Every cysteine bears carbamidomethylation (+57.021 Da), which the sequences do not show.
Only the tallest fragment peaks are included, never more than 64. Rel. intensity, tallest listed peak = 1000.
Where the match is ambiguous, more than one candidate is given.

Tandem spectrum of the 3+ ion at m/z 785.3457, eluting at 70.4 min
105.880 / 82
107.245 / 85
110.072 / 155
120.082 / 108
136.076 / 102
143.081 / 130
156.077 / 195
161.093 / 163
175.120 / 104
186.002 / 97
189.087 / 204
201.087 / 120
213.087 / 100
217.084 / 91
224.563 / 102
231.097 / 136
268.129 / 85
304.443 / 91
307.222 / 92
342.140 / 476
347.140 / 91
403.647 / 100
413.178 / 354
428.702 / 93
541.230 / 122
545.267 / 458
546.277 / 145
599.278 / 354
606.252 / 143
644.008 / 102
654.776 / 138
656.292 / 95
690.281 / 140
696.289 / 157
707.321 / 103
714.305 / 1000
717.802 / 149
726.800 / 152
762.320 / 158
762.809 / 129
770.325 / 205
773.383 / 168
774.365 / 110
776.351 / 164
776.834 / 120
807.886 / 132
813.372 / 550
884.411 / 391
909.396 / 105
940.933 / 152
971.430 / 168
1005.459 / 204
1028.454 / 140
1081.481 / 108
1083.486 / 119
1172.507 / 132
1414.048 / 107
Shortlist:
* TSPADHGGSVGSESGGSAVDSVAGEH 0.90
Mods: none; Molecular formula: C93H144N30O42; Monoisotopic mass: 2353.0054 Da; Precursor mass error: +4.2 ppm; Matched intensity: 53%; Cleavages seen: 12 of 25; Organism: Homo sapiens; Neutral mass: 2353.015 Da; Order not fixed by the main ion series: T1-S2, P3-V10, G11-E13, S14-G15, S21-V22, G24-E25
Matched peaks:
110.072	imm H
156.077	y1
161.093	a2
189.087	b2
217.084	int(SE)
268.129	b3-H2O
342.140	y3
413.178	y4
599.278	y6
654.776	b15-H2O++
696.289	y7-H2O
714.305	y7
726.800	b17-H2O++
762.320	b18-H2O++
813.372	y8
884.411	y9
909.396	b10
971.430	y10
1028.454	y11
1083.486	y24++
1172.507	y13

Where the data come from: Source species: Homo sapiens. Recorded for this sample: material: colorectal tissue, microdissected cells (FFPE); clinical group: adenoma. The data were collected using HCD fragmentation.